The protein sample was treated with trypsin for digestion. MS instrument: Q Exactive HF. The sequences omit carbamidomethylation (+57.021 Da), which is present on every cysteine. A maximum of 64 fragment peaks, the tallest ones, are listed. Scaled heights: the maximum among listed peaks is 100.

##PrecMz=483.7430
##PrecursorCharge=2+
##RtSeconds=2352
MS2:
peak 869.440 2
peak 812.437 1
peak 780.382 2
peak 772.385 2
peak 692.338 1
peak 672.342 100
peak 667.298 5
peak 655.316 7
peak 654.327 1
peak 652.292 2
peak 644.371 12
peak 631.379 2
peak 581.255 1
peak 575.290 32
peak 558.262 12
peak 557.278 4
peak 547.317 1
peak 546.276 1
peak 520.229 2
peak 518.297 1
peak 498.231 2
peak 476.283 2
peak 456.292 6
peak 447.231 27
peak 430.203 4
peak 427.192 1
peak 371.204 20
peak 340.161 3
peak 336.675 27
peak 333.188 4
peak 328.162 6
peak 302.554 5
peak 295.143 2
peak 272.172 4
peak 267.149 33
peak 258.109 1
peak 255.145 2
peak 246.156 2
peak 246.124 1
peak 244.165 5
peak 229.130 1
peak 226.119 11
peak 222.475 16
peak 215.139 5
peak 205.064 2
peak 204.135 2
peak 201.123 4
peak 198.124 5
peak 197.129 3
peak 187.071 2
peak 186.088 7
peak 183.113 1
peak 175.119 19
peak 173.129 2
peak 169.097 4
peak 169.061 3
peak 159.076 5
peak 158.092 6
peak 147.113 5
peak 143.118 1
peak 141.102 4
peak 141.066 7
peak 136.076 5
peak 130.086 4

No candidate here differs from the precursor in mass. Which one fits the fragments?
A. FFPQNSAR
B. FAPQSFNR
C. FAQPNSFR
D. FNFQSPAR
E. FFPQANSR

A, which is FFPQNSAR.

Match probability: 99%
What each peak is:
175.119  y1+
246.156  y2+
333.188  y3+
447.231  y4+
575.290  y5+
672.342  y6+
336.675  y6++
295.143  b2+
158.092  y1-NH3+
229.130  y2-NH3+
430.203  y4-NH3+
557.278  y5-H2O+
558.262  y5-NH3+
654.327  y6-H2O+
655.316  y6-NH3+
328.162  y6-NH3++
267.149  a2+
141.066  int SA-H2O
159.076  int SA
198.124  int PQ-CO
226.119  int PQ
340.161  int PQN
427.192  int PQNS
498.231  int PQNSA